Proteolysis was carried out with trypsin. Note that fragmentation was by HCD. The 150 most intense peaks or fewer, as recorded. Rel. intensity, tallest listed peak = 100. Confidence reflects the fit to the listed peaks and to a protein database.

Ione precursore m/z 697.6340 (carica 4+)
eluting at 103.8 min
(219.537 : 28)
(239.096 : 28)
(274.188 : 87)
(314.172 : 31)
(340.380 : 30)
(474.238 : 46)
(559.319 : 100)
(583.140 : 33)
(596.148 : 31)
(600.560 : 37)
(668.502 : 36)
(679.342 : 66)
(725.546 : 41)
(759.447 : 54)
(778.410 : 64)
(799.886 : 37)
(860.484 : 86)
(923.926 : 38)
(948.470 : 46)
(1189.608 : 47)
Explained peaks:
274.188	y2 +VR
759.447	y7
860.484	y8 +T
559.319	b5
474.238	b9^2
1189.608	b11 +IE
314.172	EAI internal
ID: KSELTSTEAIELAIEALQTSLGIDVR (prob. 0.60)
Neutral mass: 2786.507 Da